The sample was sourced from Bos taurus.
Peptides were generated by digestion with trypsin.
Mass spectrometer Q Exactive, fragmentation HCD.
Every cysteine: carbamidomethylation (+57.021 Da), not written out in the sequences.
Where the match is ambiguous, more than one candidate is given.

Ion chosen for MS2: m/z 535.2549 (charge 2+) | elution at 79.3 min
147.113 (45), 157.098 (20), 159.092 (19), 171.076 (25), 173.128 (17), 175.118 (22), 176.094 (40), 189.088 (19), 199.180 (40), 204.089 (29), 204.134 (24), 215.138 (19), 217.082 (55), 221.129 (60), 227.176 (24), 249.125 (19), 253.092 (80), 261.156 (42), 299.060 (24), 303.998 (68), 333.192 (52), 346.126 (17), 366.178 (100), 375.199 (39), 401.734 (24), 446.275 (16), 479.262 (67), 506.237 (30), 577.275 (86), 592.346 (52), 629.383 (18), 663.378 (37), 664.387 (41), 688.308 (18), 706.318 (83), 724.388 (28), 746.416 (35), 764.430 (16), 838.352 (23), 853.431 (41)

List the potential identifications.
TDEMFLWK (very strong)

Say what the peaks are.
147.113 y1, 159.092 immonium W, 189.088 a2, 217.082 b2, 333.192 y2, 346.126 b3, 446.275 y3, 724.388 y5, 853.431 y6
Likely also present: DHLLLATMEAMNGGK [z=3] - 204.134 y2, 253.092 b2, 261.156 y3, 366.178 b3, 375.199 y4, 479.262 b4, 506.237 y5, 577.275 y6, 592.346 b5, 663.378 b6, 706.318 y7, 764.430 b7